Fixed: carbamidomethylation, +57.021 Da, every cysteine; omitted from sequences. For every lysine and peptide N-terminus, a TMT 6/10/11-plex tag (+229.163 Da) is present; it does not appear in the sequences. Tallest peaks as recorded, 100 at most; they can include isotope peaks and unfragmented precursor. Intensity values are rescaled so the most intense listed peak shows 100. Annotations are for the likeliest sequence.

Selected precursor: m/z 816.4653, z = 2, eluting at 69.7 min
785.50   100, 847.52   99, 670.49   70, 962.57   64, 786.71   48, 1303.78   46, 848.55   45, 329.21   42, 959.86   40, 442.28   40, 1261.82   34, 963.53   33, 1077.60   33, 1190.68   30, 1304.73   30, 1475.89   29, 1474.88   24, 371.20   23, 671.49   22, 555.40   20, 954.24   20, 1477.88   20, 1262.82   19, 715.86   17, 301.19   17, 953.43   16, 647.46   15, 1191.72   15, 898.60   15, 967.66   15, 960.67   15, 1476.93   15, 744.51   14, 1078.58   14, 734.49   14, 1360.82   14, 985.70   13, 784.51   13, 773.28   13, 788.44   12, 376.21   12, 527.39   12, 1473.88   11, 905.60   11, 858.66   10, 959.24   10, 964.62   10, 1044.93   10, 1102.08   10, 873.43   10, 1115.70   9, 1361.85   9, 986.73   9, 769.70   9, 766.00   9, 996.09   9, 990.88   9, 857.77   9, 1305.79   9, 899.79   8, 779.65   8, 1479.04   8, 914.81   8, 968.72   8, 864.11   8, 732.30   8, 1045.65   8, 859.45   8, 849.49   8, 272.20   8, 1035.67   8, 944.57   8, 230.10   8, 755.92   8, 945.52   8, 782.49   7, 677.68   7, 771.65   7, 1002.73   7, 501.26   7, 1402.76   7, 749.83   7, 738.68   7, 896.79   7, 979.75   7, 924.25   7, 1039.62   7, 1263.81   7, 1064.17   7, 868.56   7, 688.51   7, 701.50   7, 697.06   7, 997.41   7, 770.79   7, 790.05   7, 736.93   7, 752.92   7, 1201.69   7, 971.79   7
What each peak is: y(2) +PR (272.20), y(3) +V (371.20), y(5) +FE (647.46), y(6) +S (734.49), y(7) +L (847.52), y(8) +D (962.57), y(9) +D (1077.60), y(10) +I (1190.68), y(11) +L (1303.78), b(1) +V (329.21), b(2) +L (442.28), b(3) +I (555.40), b(4) +D (670.49), b(5) +D (785.50), b(6) +L (898.60), b(7) +S (985.70), b(9) +FE (1261.82), b(10) +V (1360.82), y(8)-18 (944.57), b(7)-18 (967.66), a(3) (527.39), b(4) M+1 (671.49), y(7) M+1 (848.55), b(6) M+1 (899.79), y(8) M+1 (963.53), b(7)-18 M+1 (968.72), b(7) M+1 (986.73), y(9) M+1 (1078.58), y(10) M+1 (1191.72), b(9) M+1 (1262.82), y(11) M+1 (1304.73), b(10) M+1 (1361.85)
Assignment: VLIDDLSFEVPR
Estimated confidence: secure
Precursor error: +1.7 ppm
Share of listed intensity explained: 56%
Backbone bonds with an ion: 9 of 11
From protein: ABC transporter domain-containing protein (PECAL_4P12640, A0A8J2SVD6)
Position in protein: 400-411
Taxon: Pelagomonas calceolata
Neutral mass: 1630.916 Da
Residues the ladder does not order: F8-E9, P11-R12

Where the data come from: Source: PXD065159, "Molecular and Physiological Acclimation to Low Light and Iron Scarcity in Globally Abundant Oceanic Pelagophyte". Sample: Pelagomonas calceolata. The study examines how the marine pelagophyte Pelagomonas calceolata acclimates to combined iron and light limitation. Cultures grown at high or low light and iron replete, deplete, or iron-resupplied were sampled at day and night for TMT-labelled proteomics, pooled into five TMT 10-plex sets with internal reference channels and fractionated by high-pH chromatography. Cell pellets lysed, proteins reduced, alkylated, trypsin digested, C18 desalted, TMT10plex labelled with pooled reference channels, five sets fractionated by high-pH C18 and analysed on an LTQ Orbitrap Velos. Sample details: strain: CCMP1756; material: cells; medium: Aquil synthetic seawater; mixed conditions: iron replete, deplete and resupply at high and low light, day and night, plus pooled reference; fraction: 9. The peptides come from proteins digested with trypsin. Acquisition: CID on LTQ Orbitrap Velos. Fragments were measured at unit resolution, so match them within 0.5 m/z.